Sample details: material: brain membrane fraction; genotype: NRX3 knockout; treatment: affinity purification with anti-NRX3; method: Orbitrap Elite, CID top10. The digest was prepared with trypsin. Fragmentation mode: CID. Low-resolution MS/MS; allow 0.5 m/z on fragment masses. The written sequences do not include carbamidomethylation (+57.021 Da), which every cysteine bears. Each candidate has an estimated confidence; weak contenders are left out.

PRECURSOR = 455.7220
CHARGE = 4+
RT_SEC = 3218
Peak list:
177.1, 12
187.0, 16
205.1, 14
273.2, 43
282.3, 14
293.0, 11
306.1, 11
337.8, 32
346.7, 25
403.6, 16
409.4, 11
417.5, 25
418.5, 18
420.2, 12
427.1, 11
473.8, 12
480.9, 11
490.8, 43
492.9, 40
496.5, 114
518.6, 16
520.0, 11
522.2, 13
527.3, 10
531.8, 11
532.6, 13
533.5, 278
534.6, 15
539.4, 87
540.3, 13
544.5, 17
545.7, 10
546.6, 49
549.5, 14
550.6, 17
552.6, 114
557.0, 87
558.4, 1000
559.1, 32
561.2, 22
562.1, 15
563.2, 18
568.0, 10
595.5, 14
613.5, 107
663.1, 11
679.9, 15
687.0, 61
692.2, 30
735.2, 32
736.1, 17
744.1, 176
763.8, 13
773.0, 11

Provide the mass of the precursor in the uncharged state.
1818.859 Da, i.e. (m/z − 1.00728) × 4.

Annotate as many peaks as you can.
692.2 [y5], 346.7 [y5²⁺], 492.9 [y7²⁺], 557.0 [y8²⁺], 613.5 [y9²⁺], 687.0 [y10²⁺], 744.1 [y11²⁺], 496.5 [y11³⁺], 539.4 [y12³⁺], 558.4 [y13³⁺], 533.5 [y12-H2O³⁺]

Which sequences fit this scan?
FGENFIKYEEEMRK
Confidence: confident, 99%